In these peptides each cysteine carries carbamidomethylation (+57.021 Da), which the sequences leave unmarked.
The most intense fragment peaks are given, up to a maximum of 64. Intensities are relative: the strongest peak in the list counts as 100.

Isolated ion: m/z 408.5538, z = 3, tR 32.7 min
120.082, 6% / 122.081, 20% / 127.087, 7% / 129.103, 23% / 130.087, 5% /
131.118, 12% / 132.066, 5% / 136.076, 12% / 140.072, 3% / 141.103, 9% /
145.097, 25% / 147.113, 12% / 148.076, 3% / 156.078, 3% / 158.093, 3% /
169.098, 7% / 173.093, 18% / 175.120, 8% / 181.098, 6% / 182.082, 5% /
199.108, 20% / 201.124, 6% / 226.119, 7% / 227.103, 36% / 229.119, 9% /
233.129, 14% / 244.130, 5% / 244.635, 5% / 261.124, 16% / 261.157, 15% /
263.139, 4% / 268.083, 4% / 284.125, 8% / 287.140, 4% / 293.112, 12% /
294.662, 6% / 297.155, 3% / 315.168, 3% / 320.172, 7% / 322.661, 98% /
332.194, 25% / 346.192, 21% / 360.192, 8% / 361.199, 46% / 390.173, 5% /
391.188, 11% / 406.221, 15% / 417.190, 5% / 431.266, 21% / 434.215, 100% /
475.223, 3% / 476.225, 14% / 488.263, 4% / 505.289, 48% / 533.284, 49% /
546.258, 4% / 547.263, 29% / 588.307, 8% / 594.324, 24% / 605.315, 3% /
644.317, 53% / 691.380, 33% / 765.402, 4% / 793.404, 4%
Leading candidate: RYNVPYVANK 0.99
PTMs: none; Share of listed intensity explained: 44%; Protein: D-xylose reductase [NAD(P)H] (AO090023000264, Q2UHY1); Location: 301-310; Taxon: Aspergillus oryzae; Order not fixed by the main ion series: R1-Y2
Annotated peaks: 147.11 is y1 | 261.16 is y2 | 332.19 is y3 | 431.27 is y4 | 594.32 is y5 | 691.38 is y6 | 346.19 is y6++ | 320.17 is b2 | 434.22 is b3 | 533.28 is b4 | 793.40 is b6 | 129.10 is y1-H2O | 130.09 is y1-NH3 | 244.13 is y2-NH3 | 315.17 is y3-NH3 | 417.19 is b3-NH3 | 406.22 is a3 | 505.29 is a4 | 765.40 is a6 | 360.19 is VPY internal | 136.08 is imm(Y)

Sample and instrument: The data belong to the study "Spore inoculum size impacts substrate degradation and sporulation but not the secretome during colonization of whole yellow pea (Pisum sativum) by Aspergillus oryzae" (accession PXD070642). Organisms in this study: Lathyrus oleraceus and Aspergillus oryzae RIB40. Experimental condition: material: aqueous extract of colonized pea; time: 7 days; medium: whole yellow pea (solid-state fermentation). The proteins had been digested by trypsin. MS instrument: Orbitrap Exploris 480.